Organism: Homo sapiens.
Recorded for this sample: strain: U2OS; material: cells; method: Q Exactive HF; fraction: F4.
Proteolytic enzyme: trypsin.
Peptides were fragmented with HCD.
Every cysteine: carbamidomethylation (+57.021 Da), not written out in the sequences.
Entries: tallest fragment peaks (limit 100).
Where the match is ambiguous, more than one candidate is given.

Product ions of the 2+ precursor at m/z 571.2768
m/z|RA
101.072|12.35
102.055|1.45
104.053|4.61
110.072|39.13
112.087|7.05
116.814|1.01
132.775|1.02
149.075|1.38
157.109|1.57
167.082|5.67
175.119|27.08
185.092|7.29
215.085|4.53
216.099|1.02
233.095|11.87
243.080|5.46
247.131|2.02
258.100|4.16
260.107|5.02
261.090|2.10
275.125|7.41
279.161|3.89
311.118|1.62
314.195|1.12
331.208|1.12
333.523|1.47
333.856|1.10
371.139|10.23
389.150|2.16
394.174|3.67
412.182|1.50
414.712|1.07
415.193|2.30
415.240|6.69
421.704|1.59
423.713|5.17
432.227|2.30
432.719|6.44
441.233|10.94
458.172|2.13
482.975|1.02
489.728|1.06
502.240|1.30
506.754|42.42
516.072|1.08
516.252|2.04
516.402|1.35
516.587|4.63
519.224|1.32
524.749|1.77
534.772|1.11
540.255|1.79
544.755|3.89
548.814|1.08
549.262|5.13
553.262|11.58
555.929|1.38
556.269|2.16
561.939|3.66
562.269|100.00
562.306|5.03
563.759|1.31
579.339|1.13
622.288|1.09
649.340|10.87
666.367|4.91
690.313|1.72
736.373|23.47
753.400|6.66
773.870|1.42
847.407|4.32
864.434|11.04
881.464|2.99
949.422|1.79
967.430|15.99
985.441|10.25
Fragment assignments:
ion	m/z
immonium Q	101.072
a(1)	102.055
immonium M	104.053
immonium R-17	112.087
y(1)-18	157.109
y(1)	175.119
int(QS)	216.099
a(2)	233.095
b(2)-18	243.080
int(MQ)	260.107
b(2)	261.090
y(2)-17	314.195
b(3)-18	371.139
b(3)	389.150
y(3)-17	415.240
y(7)-18(2+)	432.227
y(7)-17(2+)	432.719
y(7)(2+)	441.233
b(4)-18	458.172
y(8)(2+)	506.754
parent-18(2+)	562.269
y(4)-17	562.306
y(4)	579.339
y(5)-17	649.340
y(5)	666.367
y(6)-17	736.373
y(6)	753.400
y(7)-17	864.434
y(7)	881.464
b(8)-18	949.422
b(8)	967.430
Proposed peptide: EMQSSFTRR
Posterior probability: 99%
Close rivals: -
Modifications: none
Elemental formula: C46H76N16O16S
Mass error: +3.9 ppm
Explained intensity: 68%
Protein match: BRCA1-A complex subunit RAP80 (UIMC1, Q96RL1)
Position in protein: 664-672
Protein's organism: Homo sapiens